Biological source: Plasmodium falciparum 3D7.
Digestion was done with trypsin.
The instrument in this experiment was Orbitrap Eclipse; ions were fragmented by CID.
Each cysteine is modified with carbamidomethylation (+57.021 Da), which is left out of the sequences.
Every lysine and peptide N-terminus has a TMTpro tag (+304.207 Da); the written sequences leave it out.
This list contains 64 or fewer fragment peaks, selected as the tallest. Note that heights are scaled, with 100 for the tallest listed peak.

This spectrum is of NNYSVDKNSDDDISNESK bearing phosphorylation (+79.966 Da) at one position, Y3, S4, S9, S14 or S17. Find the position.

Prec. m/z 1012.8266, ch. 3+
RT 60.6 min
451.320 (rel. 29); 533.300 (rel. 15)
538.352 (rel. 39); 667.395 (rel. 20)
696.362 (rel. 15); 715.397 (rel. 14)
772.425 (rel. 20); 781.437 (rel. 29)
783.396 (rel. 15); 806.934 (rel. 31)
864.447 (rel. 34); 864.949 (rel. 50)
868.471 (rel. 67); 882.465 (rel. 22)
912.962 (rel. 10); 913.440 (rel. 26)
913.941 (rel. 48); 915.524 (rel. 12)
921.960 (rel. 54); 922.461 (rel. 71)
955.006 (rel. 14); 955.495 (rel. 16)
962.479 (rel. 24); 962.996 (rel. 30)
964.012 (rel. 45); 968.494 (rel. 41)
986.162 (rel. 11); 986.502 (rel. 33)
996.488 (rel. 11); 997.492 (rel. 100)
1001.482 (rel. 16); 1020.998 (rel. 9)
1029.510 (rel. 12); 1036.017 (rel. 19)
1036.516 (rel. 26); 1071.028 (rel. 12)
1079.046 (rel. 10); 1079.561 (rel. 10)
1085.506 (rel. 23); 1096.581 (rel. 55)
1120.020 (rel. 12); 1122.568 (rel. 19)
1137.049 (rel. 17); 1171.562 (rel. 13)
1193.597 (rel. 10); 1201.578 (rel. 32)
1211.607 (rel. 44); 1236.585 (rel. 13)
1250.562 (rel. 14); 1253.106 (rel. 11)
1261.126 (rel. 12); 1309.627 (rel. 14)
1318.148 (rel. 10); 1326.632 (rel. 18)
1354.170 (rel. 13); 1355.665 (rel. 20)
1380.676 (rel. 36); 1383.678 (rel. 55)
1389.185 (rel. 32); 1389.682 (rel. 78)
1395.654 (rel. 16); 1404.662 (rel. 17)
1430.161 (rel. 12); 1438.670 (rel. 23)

site: S9 | peptide: NNYSVDKNS[Phospho]DDDISNESK. The site that agrees with b8²⁺ at 772.425, b5 at 882.465 and b6 at 997.492 is S9 and not S4. What is seen for y5 at 868.471, y7 at 1096.581 and y8 at 1211.607 fits S9 and does not fit S14. Ion evidence (b8²⁺ at 772.425, b5 at 882.465 and b6 at 997.492) fits S9, not Y3.

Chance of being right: 0.99
Peak annotations: 451.320 [y1]; 533.300 [b2]; 538.352 [y2]; 667.395 [y3]; 696.362 [b3]; 715.397 [b7²⁺]; 772.425 [b8²⁺]; 781.437 [y4]; 783.396 [b4]; 806.934 [b9-H3PO4²⁺]; 864.447 [b5-H2O]; 868.471 [y5]; 882.465 [b5]; 913.440 [b10²⁺]; 913.941 [b10²⁺+i]; 921.960 [b11-H3PO4²⁺]; 922.461 [b11-H3PO4²⁺+i]; 997.492 [b6]; 1036.017 [b13-H3PO4²⁺]; 1036.516 [b13-H3PO4²⁺+i]; 1079.561 [y7-NH3]; 1096.581 [y7]; 1193.597 [y8-H2O]; 1211.607 [y8]; 1326.632 [y9]; 1395.654 [y10-H3PO4]